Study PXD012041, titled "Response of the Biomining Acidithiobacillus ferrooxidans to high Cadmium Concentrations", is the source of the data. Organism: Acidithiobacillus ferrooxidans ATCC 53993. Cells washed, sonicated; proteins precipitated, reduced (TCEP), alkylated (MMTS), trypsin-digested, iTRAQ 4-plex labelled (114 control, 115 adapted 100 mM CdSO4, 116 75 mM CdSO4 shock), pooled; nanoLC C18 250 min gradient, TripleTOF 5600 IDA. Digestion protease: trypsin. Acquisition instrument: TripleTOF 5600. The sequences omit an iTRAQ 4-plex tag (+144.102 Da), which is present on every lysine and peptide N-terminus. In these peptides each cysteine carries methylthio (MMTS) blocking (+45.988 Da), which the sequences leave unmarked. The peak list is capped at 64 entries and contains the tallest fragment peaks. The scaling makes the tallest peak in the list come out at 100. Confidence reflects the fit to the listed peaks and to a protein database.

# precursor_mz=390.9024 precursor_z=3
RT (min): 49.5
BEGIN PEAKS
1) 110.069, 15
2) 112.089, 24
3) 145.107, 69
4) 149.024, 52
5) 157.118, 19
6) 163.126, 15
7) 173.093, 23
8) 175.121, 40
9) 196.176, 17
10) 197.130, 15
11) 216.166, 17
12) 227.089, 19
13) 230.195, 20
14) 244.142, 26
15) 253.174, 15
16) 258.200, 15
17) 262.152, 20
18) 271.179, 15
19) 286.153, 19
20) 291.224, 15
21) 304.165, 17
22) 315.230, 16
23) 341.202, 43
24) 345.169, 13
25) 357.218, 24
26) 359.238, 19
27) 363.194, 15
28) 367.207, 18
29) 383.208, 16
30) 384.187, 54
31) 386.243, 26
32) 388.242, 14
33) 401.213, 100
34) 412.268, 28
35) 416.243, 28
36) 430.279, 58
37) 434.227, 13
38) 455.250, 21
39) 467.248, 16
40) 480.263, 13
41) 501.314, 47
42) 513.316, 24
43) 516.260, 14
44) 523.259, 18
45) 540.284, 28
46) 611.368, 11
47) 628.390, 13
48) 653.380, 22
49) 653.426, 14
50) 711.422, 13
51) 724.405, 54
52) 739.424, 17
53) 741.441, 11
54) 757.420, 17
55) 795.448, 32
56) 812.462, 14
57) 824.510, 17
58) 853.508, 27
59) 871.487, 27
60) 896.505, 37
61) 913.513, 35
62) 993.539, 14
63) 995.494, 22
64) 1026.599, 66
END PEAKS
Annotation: 175.121 is y1+ +R, 304.165 is y2+ +E, 401.213 is y3+ +P, 741.441 is y6+ +ALR, 812.462 is y7+ +A, 913.513 is y8+ +T, 359.238 is b2+ +IT, 430.279 is b3+ +A, 501.314 is b4+ +A, 286.153 is y2-H2O+, 383.208 is y3-H2O+, 384.187 is y3-NH3+, 540.284 is y4-NH3+, 653.380 is y5-NH3+, 724.405 is y6-NH3+, 795.448 is y7-NH3+, 896.505 is y8-NH3+, 412.268 is b3-H2O+, 230.195 is a1+, 173.093 is int TA, 145.107 is whole tag
Ranked matches:
- ITAALRPER	99%
Modifications: only the fixed ones
Elemental formula: C48[13C]3H91N16[15N]O14
Theoretical neutral mass: 1169.7002 Da
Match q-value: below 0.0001
Protein match: Ribonucleoside-diphosphate reductase (DN052_09530, A0A2W1KDW0)
Protein's organism: Acidithiobacillus ferrooxidans
Observed mass: 1169.685 Da